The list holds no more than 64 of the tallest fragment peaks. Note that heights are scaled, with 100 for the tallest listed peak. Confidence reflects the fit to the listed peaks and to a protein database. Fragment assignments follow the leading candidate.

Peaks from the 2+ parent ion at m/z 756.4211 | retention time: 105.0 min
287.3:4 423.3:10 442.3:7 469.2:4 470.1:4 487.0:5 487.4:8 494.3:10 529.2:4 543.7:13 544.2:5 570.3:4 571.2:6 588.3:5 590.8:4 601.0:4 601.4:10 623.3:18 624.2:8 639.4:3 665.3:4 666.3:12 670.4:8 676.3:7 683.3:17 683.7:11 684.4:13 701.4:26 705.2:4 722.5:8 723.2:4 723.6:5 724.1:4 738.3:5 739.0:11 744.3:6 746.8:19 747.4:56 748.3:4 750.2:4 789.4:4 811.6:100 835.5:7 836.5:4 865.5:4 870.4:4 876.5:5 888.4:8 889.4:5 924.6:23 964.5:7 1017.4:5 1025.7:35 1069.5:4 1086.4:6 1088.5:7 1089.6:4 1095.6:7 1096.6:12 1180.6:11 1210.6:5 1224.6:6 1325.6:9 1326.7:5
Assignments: {"b5-18": 469.2, "b5": 487.4, "b6-18": 570.3, "b6-17": 571.2, "b6": 588.3, "y5": 601.4, "y12^2": 670.4, "b7-18": 683.3, "b7": 701.4, "precursor-18^2": 747.4, "y7": 811.6, "y8": 924.6, "y9": 1025.7, "y10": 1096.6, "y11": 1210.6}
Match: TAENATLPLELLAR, probability 99%
Calculated monoisotopic mass: 1510.8355 Da
Intensity explained: 49%
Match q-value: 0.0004
Taxon: Prymnesium parvum
Measured neutral mass: 1510.828 Da

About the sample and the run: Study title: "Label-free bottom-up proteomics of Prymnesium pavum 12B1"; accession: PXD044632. The specimen is from Prymnesium parvum. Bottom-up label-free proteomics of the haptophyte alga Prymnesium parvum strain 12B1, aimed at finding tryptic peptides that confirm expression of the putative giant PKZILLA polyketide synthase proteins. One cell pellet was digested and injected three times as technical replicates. Recorded for this sample: strain: 12B1; material: lyophilized cell pellet; extract: tryptic peptides (urea/SDS lysate). Digestion of the proteins employed trypsin. Mass spectrometer: Orbitrap Fusion. Fragmentation method: CID. Expect fragment mass errors of up to 0.5 m/z.